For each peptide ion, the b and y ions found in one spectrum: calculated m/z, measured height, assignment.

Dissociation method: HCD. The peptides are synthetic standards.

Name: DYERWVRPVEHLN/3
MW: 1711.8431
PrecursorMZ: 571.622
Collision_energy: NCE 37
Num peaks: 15
133.061 111 y1
246.145 36 y2
279.098 24 b2
383.204 14 y3
408.140 7 b3
482.272 7 y8++
503.249 68 b7++
564.241 24 b4
601.309 79 b9++
665.831 999 b10++
708.367 9 y6
734.360 451 b11++
750.321 9 b5
849.389 9 b6
1005.490 6 b7

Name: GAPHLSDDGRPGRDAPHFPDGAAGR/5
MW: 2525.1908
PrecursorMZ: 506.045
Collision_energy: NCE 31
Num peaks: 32
129.066 72 b2
152.092 9 y3++
175.119 70 y1
232.140 58 y2
303.178 174 y3
322.162 999 y7++
363.178 58 b4
374.215 51 y4
395.696 95 y8++
431.236 539 y5
476.262 50 b5
477.896 27 b14+++
533.926 54 b16+++
546.263 594 y6
548.270 64 y11++
563.294 44 b6
578.624 121 y17+++
579.612 437 b17+++
616.966 44 y18+++
628.635 64 b18+++
643.316 634 y7
678.321 67 b7
684.319 60 y20+++
699.328 19 b20+++
716.340 58 b14++
718.335 33 b21+++
722.014 135 y21+++
760.871 18 y15++
767.700 20 y22+++
790.384 26 y8
793.348 93 b8
868.914 82 b17++

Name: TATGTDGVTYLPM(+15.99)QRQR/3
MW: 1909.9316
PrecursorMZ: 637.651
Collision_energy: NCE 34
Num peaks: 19
173.092 999 b2
175.119 237 y1
274.140 85 b3
303.178 56 y2
331.161 35 b4
416.216 94 y6++
459.279 21 y3
472.758 87 y7++
554.290 184 y8++
587.337 21 y4
604.814 670 y9++
654.348 185 y10++
682.859 875 y11++
740.372 447 y12++
790.896 225 y13++
819.407 542 y14++
831.425 78 y6
869.931 591 y15++
905.449 37 y16++

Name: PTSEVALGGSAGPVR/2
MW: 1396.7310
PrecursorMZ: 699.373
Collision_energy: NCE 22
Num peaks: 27
175.119 51 y1
199.108 131 b2
286.140 36 b3
371.240 65 y3
415.182 206 b4
428.262 124 y4
499.299 65 y5
514.251 319 b5
585.288 270 b6
586.331 64 y6
600.323 21 y13++
643.352 201 y7
650.846 17 y14++
698.372 349 b7
700.374 999 y8
755.393 78 b8
812.415 26 b9
813.458 293 y9
884.495 368 y10
899.447 26 b10
970.484 29 b11
983.563 93 y11
1027.505 20 b12
1112.606 31 y12
1199.638 99 y13
1223.627 21 b14
1300.686 23 y14

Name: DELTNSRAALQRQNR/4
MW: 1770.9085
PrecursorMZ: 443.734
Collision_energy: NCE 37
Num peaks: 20
175.119 399 y1
245.077 245 b2
287.164 20 y4++
289.162 30 y2
351.194 21 y5++
371.551 15 y9+++
400.562 100 y10+++
407.736 23 y6++
417.220 73 y3
438.576 197 y11+++
443.254 136 y7++
452.572 16 b12+++
472.259 901 y12+++
478.773 151 y8++
509.954 999 y13+++
552.968 74 y14+++
556.823 14 y9++
573.322 21 y4
657.361 16 y11++
678.355 85 b12++

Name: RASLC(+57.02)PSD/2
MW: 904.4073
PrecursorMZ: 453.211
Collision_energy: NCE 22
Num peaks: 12
134.045 37 y1
221.077 19 y2
228.146 2 b2
294.650 91 b5++
315.178 7 b3
318.130 543 y3
343.176 23 b6++
386.692 100 b7++
428.262 104 b4
478.160 39 y4
588.292 999 b5
772.377 61 b7

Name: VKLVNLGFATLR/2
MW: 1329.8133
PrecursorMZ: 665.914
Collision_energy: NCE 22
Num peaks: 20
175.119 79 y1
228.171 681 b2
288.203 30 y2
341.255 264 b3
389.251 69 y3
440.323 225 b4
460.288 94 y4
554.366 67 b5
607.356 131 y5
616.380 395 y11++
664.378 875 y6
667.450 350 b6
724.472 53 b7
777.462 240 y7
871.540 47 b8
891.505 684 y8
942.577 31 b9
990.573 546 y9
1103.657 999 y10
1156.709 41 b11

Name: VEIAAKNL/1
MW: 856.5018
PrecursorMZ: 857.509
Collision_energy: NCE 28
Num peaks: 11
229.118 539 b2
246.145 110 y2
342.202 699 b3
374.240 928 y3
413.239 879 b4
445.277 694 y4
484.277 999 b5
516.314 402 y5
612.372 566 b6
629.398 409 y6
726.414 877 b7

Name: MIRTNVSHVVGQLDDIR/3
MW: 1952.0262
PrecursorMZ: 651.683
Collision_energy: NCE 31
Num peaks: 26
175.119 163 y1
201.120 59 b3++
288.203 712 y2
401.716 24 b7++
403.230 75 y3
470.245 999 b8++
518.257 31 y4
519.779 513 b9++
569.313 204 b10++
597.824 29 b11++
616.324 55 b5
619.828 28 y11++
631.341 92 y5
661.854 56 b12++
715.392 134 b6
718.396 17 b13++
759.400 99 y6
775.909 19 b14++
802.424 517 b7
816.421 639 y7
833.422 208 b15++
915.489 915 y8
939.483 190 b8
1014.558 239 y9
1038.551 55 b9
1151.617 29 y10

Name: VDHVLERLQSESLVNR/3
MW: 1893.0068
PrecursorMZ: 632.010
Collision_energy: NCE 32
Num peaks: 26
175.119 83 y1
215.103 24 b2
226.119 35 b4++
289.162 11 y2
352.162 261 b3
388.230 24 y3
425.233 15 b7++
451.230 60 b4
501.314 14 y4
523.285 8 y9++
545.804 16 b9++
564.314 23 b5
588.346 72 y5
601.336 100 y10++
665.857 172 y11++
693.357 23 b6
697.357 15 b12++
717.389 26 y6
722.399 999 y12++
753.899 8 b13++
771.934 777 y13++
804.421 72 y7
840.463 169 y14++
897.977 68 y15++
932.480 23 y8
1045.564 22 y9

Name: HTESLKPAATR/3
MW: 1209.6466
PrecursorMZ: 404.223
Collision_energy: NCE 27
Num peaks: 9
175.119 118 y1
239.114 71 b2
258.150 779 y5++
347.204 94 y3
418.241 250 y4
455.188 99 b4
515.294 999 y5
537.301 123 y10++
568.273 168 b5

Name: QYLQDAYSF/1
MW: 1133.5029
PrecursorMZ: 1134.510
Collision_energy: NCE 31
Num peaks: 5
253.118 165 y2
292.129 755 b2
405.213 999 b3
719.336 181 b6
882.399 157 b7

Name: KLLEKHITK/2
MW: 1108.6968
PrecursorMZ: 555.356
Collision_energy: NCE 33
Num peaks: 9
248.160 604 y2
491.308 377 y8++
498.303 505 y4
626.398 326 y5
755.441 390 y6
862.551 329 b7
868.525 999 y7
963.599 290 b8
981.609 799 y8

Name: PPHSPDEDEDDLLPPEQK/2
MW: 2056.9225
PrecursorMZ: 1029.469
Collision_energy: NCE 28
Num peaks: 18
275.171 39 y2
419.204 54 b4
501.267 41 y4
598.320 999 y5
631.283 44 b6
711.404 40 y6
760.326 12 b7
824.488 31 y7
875.353 34 b8
932.416 384 y16++
939.515 53 y8
980.942 77 y17++
1119.422 30 b10
1183.584 14 y10
1234.449 40 b11
1347.534 33 b12
1460.618 380 b13
1639.733 16 y14